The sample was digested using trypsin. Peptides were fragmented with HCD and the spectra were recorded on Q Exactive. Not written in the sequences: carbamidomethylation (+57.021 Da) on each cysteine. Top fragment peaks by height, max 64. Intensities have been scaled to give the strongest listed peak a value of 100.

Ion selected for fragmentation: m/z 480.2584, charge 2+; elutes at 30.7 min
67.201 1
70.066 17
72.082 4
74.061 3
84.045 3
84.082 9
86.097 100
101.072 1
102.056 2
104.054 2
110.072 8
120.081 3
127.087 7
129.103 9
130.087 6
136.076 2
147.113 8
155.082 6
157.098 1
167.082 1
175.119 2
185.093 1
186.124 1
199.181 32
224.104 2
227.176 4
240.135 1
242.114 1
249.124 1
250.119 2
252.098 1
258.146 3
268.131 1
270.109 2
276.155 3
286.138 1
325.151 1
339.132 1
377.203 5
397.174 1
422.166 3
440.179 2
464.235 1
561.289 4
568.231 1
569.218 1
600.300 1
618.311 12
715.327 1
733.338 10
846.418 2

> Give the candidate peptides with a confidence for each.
{"LLDGPSTEK": "99%"}

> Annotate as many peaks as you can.
70.066 is Imm-P, 74.061 is Imm-T, 84.045 is Imm-E-18, 84.082 is Imm-K-17, 86.097 is Imm-L/I, 102.056 is Imm-E, 127.087 is internal GP-28, 129.103 is y(1)-18, 130.087 is y(1)-17, 147.113 is y(1), 155.082 is internal GP, 157.098 is internal PS-28, 167.082 is internal PS-18, 185.093 is internal PS, 199.181 is a(2), 224.104 is internal GPS-18, 227.176 is b(2), 242.114 is internal GPS, 258.146 is y(2)-18, 270.109 is internal DGP, 276.155 is y(2), 286.138 is internal LDG, 377.203 is y(3), 464.235 is y(4), 561.289 is y(5), 600.300 is y(6)-18, 618.311 is y(6), 715.327 is y(7)-18, 733.338 is y(7), 846.418 is y(8)

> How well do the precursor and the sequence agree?
Error +5.3 ppm vs. calculated m/z 480.2558.

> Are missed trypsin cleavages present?
None.

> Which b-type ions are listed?
b2.